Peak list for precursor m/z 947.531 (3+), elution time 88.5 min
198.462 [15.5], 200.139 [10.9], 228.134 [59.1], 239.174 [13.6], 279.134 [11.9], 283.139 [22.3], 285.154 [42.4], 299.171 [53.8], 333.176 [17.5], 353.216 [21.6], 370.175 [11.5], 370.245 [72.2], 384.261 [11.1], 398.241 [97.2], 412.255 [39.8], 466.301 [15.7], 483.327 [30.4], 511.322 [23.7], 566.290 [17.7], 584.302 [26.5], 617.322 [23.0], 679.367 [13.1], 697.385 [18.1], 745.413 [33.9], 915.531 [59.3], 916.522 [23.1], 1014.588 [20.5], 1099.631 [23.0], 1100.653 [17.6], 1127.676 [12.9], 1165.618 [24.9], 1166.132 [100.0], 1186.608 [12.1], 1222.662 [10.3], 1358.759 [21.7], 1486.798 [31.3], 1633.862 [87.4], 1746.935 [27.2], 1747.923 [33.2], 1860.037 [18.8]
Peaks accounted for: {"y_3 +KGE": 333.176, "y_6 +GVQ": 617.322, "y_7 +K": 745.413, "y_9 +GI": 915.531, "y_10 +V": 1014.588, "y_11 +L": 1127.676, "y_14 +ETE": 1486.798, "y_15 +F": 1633.862, "y_16 +I": 1746.935, "y_17 +L": 1860.037, "y_22^2": 1165.618, "b_3 +AVG": 228.134, "b_4 +G": 285.154, "b_5 +I": 398.241, "b_6 +I": 511.322, "a_3": 200.139, "a_5": 370.245, "a_6": 483.327, "internal PAN": 283.139, "internal PANSTL": 584.302}
Candidate: AVGGIIPANSTLIFETELVGIKGVQKGE
Match confidence: firm
Chemical formula: C128H214N32O40
Explained intensity: 60%
Cleavages seen: 14 of 27
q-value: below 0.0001
Taxon: Sordaria macrospora
Order taken from the database: A1-G3, P7-T11, E15-E17, G20-I21, G23-Q25, K26-E28

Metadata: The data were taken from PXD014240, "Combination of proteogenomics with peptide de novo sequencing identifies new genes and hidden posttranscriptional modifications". Sampled organism(s): Sordaria macrospora. Conditions of this sample: strain: R19027 (wild type); genotype: wild type; genome: PRJNA391581; material: mycelium; time: 7 days; medium: BMM liquid medium; method: trypsin digestion, pH 8. The protein sample was treated with trypsin for digestion.